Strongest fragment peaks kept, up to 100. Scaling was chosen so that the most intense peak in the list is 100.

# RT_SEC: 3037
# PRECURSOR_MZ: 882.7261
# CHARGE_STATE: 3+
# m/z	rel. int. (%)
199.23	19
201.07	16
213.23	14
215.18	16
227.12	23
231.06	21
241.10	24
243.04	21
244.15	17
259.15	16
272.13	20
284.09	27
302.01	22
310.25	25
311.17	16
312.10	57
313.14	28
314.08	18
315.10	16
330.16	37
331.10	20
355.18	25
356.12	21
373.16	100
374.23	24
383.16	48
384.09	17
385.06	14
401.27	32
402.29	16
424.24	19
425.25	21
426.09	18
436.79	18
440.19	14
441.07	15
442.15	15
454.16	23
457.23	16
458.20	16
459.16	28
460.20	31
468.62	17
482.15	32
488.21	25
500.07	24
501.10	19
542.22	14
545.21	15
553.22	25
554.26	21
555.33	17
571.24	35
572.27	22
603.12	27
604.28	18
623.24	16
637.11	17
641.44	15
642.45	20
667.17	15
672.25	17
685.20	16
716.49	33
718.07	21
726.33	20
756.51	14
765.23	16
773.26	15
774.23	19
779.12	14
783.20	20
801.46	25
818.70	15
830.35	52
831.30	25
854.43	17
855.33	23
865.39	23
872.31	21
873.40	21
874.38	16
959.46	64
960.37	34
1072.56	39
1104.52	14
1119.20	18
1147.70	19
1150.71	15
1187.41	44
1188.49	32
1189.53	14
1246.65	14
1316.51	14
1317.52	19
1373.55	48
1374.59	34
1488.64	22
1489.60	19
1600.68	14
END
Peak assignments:
373.16: y3
488.21: y4
603.12: y5
716.49: y6
830.35: y7
959.46: y8
1072.56: y9
1187.41: y10
1316.51: y11
1373.55: y12
1488.64: y13
330.16: b3
401.27: b4
500.07: b5
571.24: b6
672.25: b7
801.46: b8
872.31: b9
355.18: y3-H2O
241.10: b2-H2O
312.10: b3-H2O
383.16: b4-H2O
482.15: b5-H2O
553.22: b6-H2O
854.43: b9-H2O
231.06: a2
259.15: b2 or y2-NH3
374.23: y3 iso1
384.09: b4-H2O iso1
831.30: y7 iso1
960.37: y8 iso1
1188.49: y10 iso1
1374.59: y12 iso1
1489.60: y13 iso1
ID: EEAAVATEAASQN(+0.98)GEDLENLDDPEK 0.85; else EEAAVATEAASQNGEDLENLDDPEK as its M+1 isotope 0.05
Modifications: deamidation on N13 | Formula: C107H168N28O50 | Share of listed intensity explained: 48% | From protein: C->U-editing enzyme APOBEC-2 (APOBEC2, Q9Y235) | Position in protein: 5-29

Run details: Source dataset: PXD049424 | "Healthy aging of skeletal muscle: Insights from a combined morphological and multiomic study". Material from Homo sapiens was analysed. Sample details: material: skeletal muscle biopsy; clinical group: healthy (no neuromuscular disorder); extract: whole tissue protein lysate, tryptic digest. The proteins were cleaved with trypsin. Instrument: Orbitrap Fusion Lumos, HCD. Fragment masses are of low resolution, good to about 0.5 m/z.